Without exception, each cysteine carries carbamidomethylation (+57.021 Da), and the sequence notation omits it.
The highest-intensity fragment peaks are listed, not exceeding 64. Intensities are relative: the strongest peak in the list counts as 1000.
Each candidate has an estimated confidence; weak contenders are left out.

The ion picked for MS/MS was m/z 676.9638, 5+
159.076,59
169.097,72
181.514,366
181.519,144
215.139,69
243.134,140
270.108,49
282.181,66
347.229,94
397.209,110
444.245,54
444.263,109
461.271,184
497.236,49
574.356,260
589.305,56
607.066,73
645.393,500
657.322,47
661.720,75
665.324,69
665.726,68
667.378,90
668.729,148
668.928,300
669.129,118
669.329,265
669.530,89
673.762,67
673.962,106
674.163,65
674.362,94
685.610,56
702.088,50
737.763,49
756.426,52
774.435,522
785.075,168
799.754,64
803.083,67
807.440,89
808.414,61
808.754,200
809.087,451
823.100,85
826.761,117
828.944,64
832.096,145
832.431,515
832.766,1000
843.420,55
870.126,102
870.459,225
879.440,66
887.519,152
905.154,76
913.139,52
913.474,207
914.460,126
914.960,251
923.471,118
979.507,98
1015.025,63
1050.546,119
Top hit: ASEIATVKDDAERDLAAAKPALDAALEALNSIK
Estimated probability: 0.90
Modifications: none
Theoretical neutral mass: 3379.7835 Da
Precursor mass error: -0.3 ppm
Backbone bonds with an ion: 10 of 32
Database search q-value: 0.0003
Stretches of unproven order: A1-S2, E3-A16, K19-A24, S31-K33
Fragment ions: 774.44 [y7] | 645.39 [y6] | 574.36 [y5] | 914.96 [b18++ isotope] | 461.27 [y4] | 887.52 [y8] | 832.10 [b25+++] | 914.46 [b18++] | 397.21 [internal PALD] | 444.26 [y8++] | 347.23 [y3] | 282.18 [internal PAL] | 808.41 [b24+++] | 159.08 [b2] | 843.42 [b16++] | 444.25 [y4-NH3] | 756.43 [y7-H2O] | 270.11 [b3-H2O]

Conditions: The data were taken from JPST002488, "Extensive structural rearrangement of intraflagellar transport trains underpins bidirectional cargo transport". The sample is from Chlamydomonas reinhardtii. Sample details: strain: CC-4422 (dhc1b-3, mt+); genotype: dhc1b-3 temperature-sensitive dynein-2 heavy chain mutant; material: cilia; treatment: 34 °C for 10 hours, in situ DSSO cross-linking; medium: Tris-acetate-phosphate (TAP); extract: DSSO cross-linked peptides, size exclusion chromatography fraction; fraction: SEC B2. Cleavage enzyme: trypsin. Acquired on Orbitrap Eclipse.